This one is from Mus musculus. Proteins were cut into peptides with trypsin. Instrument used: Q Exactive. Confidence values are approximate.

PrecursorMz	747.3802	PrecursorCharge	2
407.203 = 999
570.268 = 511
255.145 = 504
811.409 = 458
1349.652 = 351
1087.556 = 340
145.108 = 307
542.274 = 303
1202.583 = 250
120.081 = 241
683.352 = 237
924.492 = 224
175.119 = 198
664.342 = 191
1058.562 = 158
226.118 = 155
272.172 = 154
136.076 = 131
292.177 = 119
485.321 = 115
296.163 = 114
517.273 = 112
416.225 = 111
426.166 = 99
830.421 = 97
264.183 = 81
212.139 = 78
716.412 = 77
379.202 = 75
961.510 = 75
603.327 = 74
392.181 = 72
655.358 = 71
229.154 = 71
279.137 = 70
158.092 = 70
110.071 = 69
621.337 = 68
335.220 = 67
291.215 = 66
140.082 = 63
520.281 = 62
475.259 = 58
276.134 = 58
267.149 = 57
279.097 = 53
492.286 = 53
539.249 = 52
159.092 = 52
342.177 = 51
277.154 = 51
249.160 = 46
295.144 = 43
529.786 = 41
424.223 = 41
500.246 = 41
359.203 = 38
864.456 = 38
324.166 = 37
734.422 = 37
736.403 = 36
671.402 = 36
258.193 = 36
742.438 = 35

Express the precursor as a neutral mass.
1492.746 Da [(m/z − 1.00728) × 2].

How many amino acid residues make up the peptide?
11 residues.

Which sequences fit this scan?
[iTRAQ4plex]-FDYIFFTGSPR
Confidence in the match: 99%

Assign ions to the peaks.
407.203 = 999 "b2"
570.268 = 511 "b3"
255.145 = 504 "y2-17"
811.409 = 458 "y7"
1349.652 = 351 "?"
1087.556 = 340 "y9"
145.108 = 307 "intact tag"
542.274 = 303 "a3"
1202.583 = 250 "y10"
120.081 = 241 "imm. F"
683.352 = 237 "b4"
924.492 = 224 "y8"
175.119 = 198 "y1"
664.342 = 191 "y6"
1058.562 = 158 "?"
226.118 = 155 "?"
272.172 = 154 "y2"
136.076 = 131 "imm. Y"
292.177 = 119 "b1"
485.321 = 115 "?"
296.163 = 114 "?"
517.273 = 112 "y5"
416.225 = 111 "y4"
426.166 = 99 "?"
830.421 = 97 "b5"
264.183 = 81 "a1"
212.139 = 78 "?"
716.412 = 77 "?"
379.202 = 75 "?"
961.510 = 75 "?"
603.327 = 74 "?"
392.181 = 72 "int. DYI"
655.358 = 71 "a4"
229.154 = 71 "?"
279.137 = 70 "?"
158.092 = 70 "y1-17"
110.071 = 69 "?"
621.337 = 68 "?"
335.220 = 67 "?"
291.215 = 66 "?"
140.082 = 63 "?"
520.281 = 62 "?"
475.259 = 58 "?"
276.134 = 58 "?"
267.149 = 57 "int. FF-28"
279.097 = 53 "int. DY"
492.286 = 53 "?"
539.249 = 52 "int. DYIF"
159.092 = 52 "?"
342.177 = 51 "y3-17"
277.154 = 51 "int. YI"
249.160 = 46 "int. YI-28"
295.144 = 43 "int. FF"
529.786 = 41 "?"
424.223 = 41 "int. YIF"
500.246 = 41 "y5-17"
359.203 = 38 "y3"
864.456 = 38 "?"
324.166 = 37 "?"
734.422 = 37 "?"
736.403 = 36 "?"
671.402 = 36 "?"
258.193 = 36 "?"
742.438 = 35 "?"

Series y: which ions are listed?
y1, y2, y3, y4, y5, y6, y7, y8, y9 and y10.

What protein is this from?
Aldehyde dehydrogenase family 3 member B2 (Aldh3b2, E9Q3E1), residues 194 to 204; the same sequence is also encoded elsewhere (other genes: 1).

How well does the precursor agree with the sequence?
m/z calculated: 747.3809. Resulting error: -0.9 ppm.

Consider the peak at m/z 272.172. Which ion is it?
m/z 272.172, ion y2, the last 2 residues (PR), charge 1+.